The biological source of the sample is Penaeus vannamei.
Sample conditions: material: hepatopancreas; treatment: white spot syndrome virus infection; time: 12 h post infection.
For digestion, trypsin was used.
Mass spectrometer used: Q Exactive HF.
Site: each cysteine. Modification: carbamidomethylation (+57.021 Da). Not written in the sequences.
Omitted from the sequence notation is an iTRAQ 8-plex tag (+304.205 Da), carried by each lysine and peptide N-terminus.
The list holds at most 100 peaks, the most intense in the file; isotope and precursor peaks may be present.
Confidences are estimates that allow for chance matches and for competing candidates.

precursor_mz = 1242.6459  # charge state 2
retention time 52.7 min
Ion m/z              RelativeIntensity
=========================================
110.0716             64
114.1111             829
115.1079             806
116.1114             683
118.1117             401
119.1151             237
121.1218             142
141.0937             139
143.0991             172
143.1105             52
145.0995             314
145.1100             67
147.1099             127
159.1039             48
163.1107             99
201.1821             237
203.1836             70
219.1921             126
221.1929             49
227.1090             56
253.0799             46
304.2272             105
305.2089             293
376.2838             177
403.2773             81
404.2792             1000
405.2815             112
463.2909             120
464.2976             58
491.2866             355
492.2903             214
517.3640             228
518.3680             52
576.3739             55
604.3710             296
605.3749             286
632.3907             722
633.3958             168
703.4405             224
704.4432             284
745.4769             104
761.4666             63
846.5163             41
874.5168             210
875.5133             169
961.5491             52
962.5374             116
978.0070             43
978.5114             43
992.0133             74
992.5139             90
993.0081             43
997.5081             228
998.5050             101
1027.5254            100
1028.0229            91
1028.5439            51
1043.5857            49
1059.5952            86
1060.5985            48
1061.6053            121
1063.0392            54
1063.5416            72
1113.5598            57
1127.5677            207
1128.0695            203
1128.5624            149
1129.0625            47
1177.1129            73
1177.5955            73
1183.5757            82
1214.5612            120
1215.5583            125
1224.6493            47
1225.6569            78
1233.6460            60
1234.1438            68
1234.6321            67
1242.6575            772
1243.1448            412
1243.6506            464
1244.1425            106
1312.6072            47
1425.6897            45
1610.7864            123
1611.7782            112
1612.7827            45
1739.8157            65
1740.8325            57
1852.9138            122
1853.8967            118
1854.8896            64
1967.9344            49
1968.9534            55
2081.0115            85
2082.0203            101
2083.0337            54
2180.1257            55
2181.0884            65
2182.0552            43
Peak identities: 997.5081 -> y9, 1183.5757 -> y11, 1312.6072 -> y12, 1425.6897 -> y13, 1610.7864 -> y15, 1739.8157 -> y16, 1852.9138 -> y17, 1967.9344 -> y18, 2081.0115 -> y19, 404.2792 -> b1, 517.3640 -> b2, 632.3907 -> b3, 745.4769 -> b4, 874.5168 -> b5, 1059.5952 -> b7, 992.0133 -> b15++, 1027.5254 -> b16++, 1063.0392 -> b17++, 1127.5677 -> b18++, 1177.1129 -> b19++, 376.2838 -> a1, 846.5163 -> a5, 1233.6460 -> p-H2O++, 110.0716 -> imm H, 114.1111 -> tag reporter, 115.1079 -> tag reporter, 116.1114 -> tag reporter, 118.1117 -> tag reporter, 119.1151 -> tag reporter, 121.1218 -> tag reporter, 405.2815 -> b1 isotope, 518.3680 -> b2 isotope, 633.3958 -> b3 isotope, 875.5133 -> b5 isotope, 992.5139 -> b15++ isotope, 993.0081 -> b15++ 2nd isotope, 998.5050 -> y9 isotope, 1028.0229 -> b16++ isotope, 1060.5985 -> b7 isotope, 1063.5416 -> b17++ isotope, 1128.0695 -> b18++ isotope, 1128.5624 -> b18++ 2nd isotope, 1129.0625 -> b18++ 3rd isotope, 1234.1438 -> p-H2O++ isotope, 1611.7782 -> y15 isotope, 1612.7827 -> y15 2nd isotope, 1740.8325 -> y16 isotope, 1968.9534 -> y18 isotope, 2082.0203 -> y19 isotope, 2083.0337 -> y19 2nd isotope
Best hit: VLDLEGQLEADRDSHAAEVL [0.99]
Modifications: only the fixed ones
Elemental formula: C99[13C]7H174N29[15N]O38
Calculated monoisotopic mass: 2483.2811 Da
Error: -1.5 ppm
Matched intensity: 56%
Backbone bonds with an ion: 14 of 19
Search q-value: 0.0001
Protein match: Lamin Dm0 (C7M84_010973, A0A3R7Q7T6)
Location: 205-224
Cleavage: one end was not made by the enzyme
Stretches of unproven order: G6-Q7, A10-D11, R12-H15